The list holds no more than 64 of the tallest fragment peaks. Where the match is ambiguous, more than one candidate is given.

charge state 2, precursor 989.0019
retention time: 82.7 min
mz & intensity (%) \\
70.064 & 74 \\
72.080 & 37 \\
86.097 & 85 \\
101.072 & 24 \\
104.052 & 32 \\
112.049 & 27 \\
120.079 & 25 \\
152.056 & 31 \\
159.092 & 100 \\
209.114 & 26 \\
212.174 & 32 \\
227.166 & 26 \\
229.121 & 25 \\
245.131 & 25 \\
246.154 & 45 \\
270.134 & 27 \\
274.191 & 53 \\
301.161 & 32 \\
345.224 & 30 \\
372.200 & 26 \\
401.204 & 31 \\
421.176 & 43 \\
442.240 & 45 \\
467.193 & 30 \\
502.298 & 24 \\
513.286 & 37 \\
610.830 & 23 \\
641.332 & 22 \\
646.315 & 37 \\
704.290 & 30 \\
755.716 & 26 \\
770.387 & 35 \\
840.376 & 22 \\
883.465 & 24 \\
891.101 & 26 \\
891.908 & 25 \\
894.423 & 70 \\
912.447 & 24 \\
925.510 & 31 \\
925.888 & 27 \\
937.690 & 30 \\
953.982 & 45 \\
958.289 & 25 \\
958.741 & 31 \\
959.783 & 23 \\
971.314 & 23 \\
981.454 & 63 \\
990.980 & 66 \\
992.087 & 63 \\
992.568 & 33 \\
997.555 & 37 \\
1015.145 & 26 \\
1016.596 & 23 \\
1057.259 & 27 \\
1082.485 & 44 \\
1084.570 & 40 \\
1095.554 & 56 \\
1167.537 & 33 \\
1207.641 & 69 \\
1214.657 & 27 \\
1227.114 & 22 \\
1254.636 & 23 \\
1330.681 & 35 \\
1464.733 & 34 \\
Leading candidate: AAWLAQELLSTFGDDLAR
Chance of being right: 80%
Close rivals: AAWLAQELLSTFADDLGR - 10%
The fragments do not clearly separate these candidates.
Precursor neutral mass: 1975.989 Da
Peak annotations (best match): 86.097 is imm L/I, 101.072 is imm Q, 120.079 is imm F, 159.092 is imm W, 246.154 is y_2, 301.161 is a_3, 442.240 is b_4, 513.286 is b_5, 641.332 is b_6, 646.315 is y_6, 770.387 is b_7, 883.465 is b_8, 894.423 is y_8, 981.454 is y_9, 1207.641 is y_11, 1464.733 is y_13

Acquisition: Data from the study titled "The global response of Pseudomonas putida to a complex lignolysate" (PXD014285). The sample originates from Pseudomonas putida KT2440. Experimental condition: strain: KT2440; material: cell pellet; time: 10 hours. The protease used was trypsin. Acquired on 6550 iFunnel Q-TOF LC/MS.